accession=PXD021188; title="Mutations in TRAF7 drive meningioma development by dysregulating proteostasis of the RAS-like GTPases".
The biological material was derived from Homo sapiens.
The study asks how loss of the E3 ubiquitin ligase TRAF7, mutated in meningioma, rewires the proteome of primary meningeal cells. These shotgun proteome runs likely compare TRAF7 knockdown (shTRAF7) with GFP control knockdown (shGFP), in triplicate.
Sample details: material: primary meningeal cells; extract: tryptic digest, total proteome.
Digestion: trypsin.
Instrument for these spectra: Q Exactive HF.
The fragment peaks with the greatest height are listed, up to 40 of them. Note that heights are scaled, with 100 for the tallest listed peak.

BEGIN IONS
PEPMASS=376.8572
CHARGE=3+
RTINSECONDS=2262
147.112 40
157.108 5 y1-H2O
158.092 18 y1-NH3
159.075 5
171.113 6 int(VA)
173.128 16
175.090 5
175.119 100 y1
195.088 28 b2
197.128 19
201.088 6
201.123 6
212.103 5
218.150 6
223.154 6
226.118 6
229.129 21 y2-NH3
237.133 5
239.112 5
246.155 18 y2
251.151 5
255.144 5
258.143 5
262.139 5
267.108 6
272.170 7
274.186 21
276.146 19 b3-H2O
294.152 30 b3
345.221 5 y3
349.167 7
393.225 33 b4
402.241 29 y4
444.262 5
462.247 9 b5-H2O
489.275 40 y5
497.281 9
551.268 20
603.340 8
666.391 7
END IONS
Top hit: HGVVSC[Carbamidomethyl]SGVAR (very high, 99%)
Modifications: carbamidomethylation on C6 | Formula: C45H77N17O15S | Calculated mass: 1127.5506 Da | Matched intensity: 60% | Bonds covered: 8 of 10 | Protein's organism: Homo sapiens | Observed mass: 1127.550 Da | Order taken from the database: H1-G2, S5-C6